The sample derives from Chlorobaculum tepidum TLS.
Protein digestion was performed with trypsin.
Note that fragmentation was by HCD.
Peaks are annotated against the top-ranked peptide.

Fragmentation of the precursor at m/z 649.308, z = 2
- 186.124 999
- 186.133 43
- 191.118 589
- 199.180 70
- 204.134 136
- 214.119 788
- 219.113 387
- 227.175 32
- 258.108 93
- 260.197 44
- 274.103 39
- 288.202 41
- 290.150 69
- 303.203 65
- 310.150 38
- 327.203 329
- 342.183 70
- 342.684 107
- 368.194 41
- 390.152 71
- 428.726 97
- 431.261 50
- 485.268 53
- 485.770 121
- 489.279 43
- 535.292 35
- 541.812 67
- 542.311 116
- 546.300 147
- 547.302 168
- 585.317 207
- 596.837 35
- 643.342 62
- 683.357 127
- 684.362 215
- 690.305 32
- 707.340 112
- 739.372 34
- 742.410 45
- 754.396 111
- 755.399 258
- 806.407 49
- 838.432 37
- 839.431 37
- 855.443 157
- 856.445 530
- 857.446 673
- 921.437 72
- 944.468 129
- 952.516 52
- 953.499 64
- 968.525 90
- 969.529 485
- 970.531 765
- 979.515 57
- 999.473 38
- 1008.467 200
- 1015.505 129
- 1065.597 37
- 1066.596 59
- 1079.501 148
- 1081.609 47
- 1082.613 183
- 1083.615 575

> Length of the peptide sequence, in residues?
Peptide length = 12 residues.

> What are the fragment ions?
y2 +GK = 204.13, y3 +V = 303.20, y4 +Q = 431.26, y6 +M[Oxidation]E = 707.34, y7 +V = 806.41, y8 +D = 921.44, y9 +S = 1008.47, y10 +A = 1079.50, b2 +AF = 219.11, b3 +A = 290.15, y2-H2O = 186.12, y6-CH4SO = 643.34, y7-CH4SO = 742.41, y9-CH4SO = 944.47, y10-CH4SO = 1015.51, a2 = 191.12

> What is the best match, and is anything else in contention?
AFASDVM[Oxidation]EQVGK
How sure: 0.99
Probably mixed in: NVIITAHGNSLR/2 at m/z 647.86, with b2 = 214.12, y2 = 288.20, b3 = 327.20, y4 = 489.28, y5 = 546.30, y6 = 683.36, y7 = 754.40, y8 = 855.44, y9 = 968.53, y10 = 1081.61